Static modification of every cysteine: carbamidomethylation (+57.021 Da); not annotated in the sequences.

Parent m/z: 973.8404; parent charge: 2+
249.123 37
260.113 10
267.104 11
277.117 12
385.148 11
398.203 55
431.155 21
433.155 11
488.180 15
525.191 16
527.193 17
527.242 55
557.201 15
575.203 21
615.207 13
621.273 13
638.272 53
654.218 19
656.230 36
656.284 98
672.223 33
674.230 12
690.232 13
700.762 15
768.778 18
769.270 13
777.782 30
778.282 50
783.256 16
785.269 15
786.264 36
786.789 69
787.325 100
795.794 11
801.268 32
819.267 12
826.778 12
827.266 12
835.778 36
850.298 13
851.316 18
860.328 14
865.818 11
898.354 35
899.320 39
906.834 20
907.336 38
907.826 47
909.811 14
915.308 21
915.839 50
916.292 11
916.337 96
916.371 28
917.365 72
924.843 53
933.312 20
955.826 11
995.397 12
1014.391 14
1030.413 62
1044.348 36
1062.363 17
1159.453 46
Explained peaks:
787.325	y6
656.284	y5
786.789	y14-98^2+
1030.413	y8
398.203	y3
527.242	y4
924.843	p-98^2+
638.272	y5-18
1159.453	y9
249.123	a2
835.778	y14^2+
898.354	y7-18
916.371	y7
431.155	b4-18
575.203	b6-98
933.312	b9-98
527.193	internal MEEH
1062.363	b10-98
525.191	internal EEHE
488.180	b5-18
700.762	y12-98^2+
860.328	y15-98^2+
690.232	b7-98
277.117	b2
826.778	y14-18^2+
827.266	y14-17^2+
First choice: EFGDGS[Phospho]DENEMEEHEL (high)
Mods: phosphorylation on S6
Calculated monoisotopic mass: 1945.6561 Da
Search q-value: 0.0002
Source protein: DnaJ homolog subfamily C member 21 (DNAJC21, Q5F1R6)
Measured neutral mass: 1945.666 Da
Residues the ladder does not order: E1-F2, G3-D7, H14-L16

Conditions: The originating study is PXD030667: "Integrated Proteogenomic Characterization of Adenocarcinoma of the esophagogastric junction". The sample comes from Homo sapiens. The proteins had been digested by trypsin. The spectra were recorded on autoflex.